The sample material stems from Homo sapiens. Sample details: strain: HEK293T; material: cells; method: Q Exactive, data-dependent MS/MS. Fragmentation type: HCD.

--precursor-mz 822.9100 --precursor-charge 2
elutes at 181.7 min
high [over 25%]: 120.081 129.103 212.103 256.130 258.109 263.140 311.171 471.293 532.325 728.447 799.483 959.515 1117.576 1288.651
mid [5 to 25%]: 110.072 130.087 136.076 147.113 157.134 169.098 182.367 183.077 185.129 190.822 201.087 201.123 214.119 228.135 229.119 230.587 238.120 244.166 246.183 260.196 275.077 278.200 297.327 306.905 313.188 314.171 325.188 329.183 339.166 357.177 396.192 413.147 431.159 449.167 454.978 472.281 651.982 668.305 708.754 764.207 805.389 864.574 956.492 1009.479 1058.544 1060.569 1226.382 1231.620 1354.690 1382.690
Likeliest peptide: EAGVGNGTC(cam)APVRLPF [99%]
Modifications: carbamidomethylation on C9 | Elemental formula: C71H113N21O22S | Mass error: -2.1 ppm | Intensity explained: 55% | Cleavages seen: 11 of 15 | Protein match: m7GpppX diphosphatase (DCPS, Q96C86) | Protein's organism: Homo sapiens | Precursor neutral mass: 1643.805 Da
Assigned peaks: 728.447 = y6 | 263.140 = y2 | 1288.651 = y12 | 1117.576 = y10 | 258.109 = b3 | 120.081 = immonium F | 532.325 = y4 | 959.515 = y8 | 799.483 = y7 | 169.098 = int. AP | 1060.569 = y9 | 1231.620 = y11 | 183.077 = b2-H2O | 214.119 = int. GVG | 1382.690 = b14 | 1354.690 = a14 | 339.166 = b4-H2O | 668.305 = b8-H2O | 329.183 = a4 | 357.177 = b4 | 201.087 = b2 | 396.192 = b5-H2O | 228.135 = int. AGV